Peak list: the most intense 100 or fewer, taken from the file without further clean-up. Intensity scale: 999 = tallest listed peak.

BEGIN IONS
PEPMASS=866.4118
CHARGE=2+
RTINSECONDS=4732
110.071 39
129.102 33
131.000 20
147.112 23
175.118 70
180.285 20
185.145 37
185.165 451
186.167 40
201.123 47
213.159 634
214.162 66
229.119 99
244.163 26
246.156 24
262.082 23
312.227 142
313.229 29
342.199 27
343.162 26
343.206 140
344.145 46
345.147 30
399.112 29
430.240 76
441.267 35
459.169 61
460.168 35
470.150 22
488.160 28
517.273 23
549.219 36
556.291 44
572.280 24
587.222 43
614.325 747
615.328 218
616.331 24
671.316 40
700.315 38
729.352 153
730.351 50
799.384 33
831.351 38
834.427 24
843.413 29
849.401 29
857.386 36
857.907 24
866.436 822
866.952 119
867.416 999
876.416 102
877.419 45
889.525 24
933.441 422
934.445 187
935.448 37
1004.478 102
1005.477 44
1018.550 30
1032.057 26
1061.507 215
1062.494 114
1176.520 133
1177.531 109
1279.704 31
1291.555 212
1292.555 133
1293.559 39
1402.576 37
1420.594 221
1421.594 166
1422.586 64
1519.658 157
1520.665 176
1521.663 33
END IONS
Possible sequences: {"VIVEDDGAGFDPSSPAR": 0.99}
PTMs: none
Precursor error: -1.2 ppm
Backbone bonds with an ion: 15 of 16
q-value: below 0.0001
Order not shown by the fragments: V1-I2
Marked peaks: [(175.118, "y(1)"), (185.165, "a(2)"), (186.167, "a(2) iso1"), (201.123, "VE-CO internal"), (213.159, "b(2)"), (214.162, "b(2) iso1"), (229.119, "VE internal"), (246.156, "y(2)"), (312.227, "b(3)"), (313.229, "b(3) iso1"), (342.199, "IVE internal"), (343.162, "SSPA internal"), (343.206, "y(3)"), (344.145, "VED internal"), (430.240, "y(4)"), (441.267, "b(4)"), (459.169, "VEDD internal"), (517.273, "y(5)"), (556.291, "b(5)"), (614.325, "y(6)"), (615.328, "y(6) iso1"), (616.331, "y(6) iso2"), (671.316, "b(6)"), (729.352, "y(7)"), (730.351, "y(7) iso1"), (799.384, "b(8)"), (857.907, "parent-NH3^2"), (876.416, "y(8)"), (877.419, "y(8) iso1"), (933.441, "y(9)"), (934.445, "y(9) iso1"), (935.448, "y(9) iso2"), (1004.478, "y(10)"), (1005.477, "y(10) iso1"), (1061.507, "y(11)"), (1176.520, "y(12)"), (1177.531, "y(12) iso1"), (1291.555, "y(13)"), (1292.555, "y(13) iso1"), (1293.559, "y(13) iso2"), (1402.576, "y(14)-H2O"), (1420.594, "y(14)"), (1421.594, "y(14) iso1"), (1422.586, "y(14) iso2"), (1519.658, "y(15)"), (1520.665, "y(15) iso1"), (1521.663, "y(15) iso2")]

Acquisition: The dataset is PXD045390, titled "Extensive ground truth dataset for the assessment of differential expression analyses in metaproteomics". Proteolysis: trypsin. Instrument: Orbitrap Exploris 480 (fragmentation by HCD).